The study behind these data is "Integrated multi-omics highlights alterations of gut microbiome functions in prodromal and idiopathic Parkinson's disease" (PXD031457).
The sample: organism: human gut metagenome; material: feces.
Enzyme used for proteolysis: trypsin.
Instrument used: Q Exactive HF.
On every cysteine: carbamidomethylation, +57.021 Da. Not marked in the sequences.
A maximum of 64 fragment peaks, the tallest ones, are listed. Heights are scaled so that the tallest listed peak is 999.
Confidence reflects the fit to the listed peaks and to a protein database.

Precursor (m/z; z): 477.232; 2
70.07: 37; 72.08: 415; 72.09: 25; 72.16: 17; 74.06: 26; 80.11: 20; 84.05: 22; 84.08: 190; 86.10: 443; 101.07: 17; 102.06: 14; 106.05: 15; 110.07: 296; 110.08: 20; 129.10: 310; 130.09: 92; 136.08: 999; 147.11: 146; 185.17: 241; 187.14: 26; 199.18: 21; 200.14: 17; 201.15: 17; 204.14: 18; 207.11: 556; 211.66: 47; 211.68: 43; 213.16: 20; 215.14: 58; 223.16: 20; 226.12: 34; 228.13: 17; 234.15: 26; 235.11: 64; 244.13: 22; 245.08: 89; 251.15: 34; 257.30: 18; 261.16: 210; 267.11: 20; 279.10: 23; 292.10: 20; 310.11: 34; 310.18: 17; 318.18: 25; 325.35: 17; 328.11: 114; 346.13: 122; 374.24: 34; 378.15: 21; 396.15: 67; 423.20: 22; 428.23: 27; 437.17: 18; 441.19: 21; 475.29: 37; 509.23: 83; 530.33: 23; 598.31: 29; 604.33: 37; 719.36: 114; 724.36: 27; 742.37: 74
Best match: AYDETLNK
Reliability: confident
PTMs: none
Theoretical neutral mass: 952.4502 Da
Bonds covered: 6 of 7
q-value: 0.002
Measured neutral mass: 952.449 Da
Residues whose order the peaks leave open: A1-Y2
Interpreted peaks: 136.08 Imm-Y; 207.11 a2; 86.10 Imm-L/I; 129.10 y1-18; 261.16 y2; 84.08 Imm-K-17; 147.11 y1; 346.13 internal DET; 328.11 internal DET-18; 719.36 y6; 130.09 y1-17; 245.08 internal DE; 235.11 b2; 215.14 internal TL; 604.33 y5; 475.29 y4; 374.24 y3; 187.14 internal TL-28; 74.06 Imm-T; 84.05 Imm-E-18; 244.13 y2-17; 228.13 internal LN; 200.14 internal LN-28; 102.06 Imm-E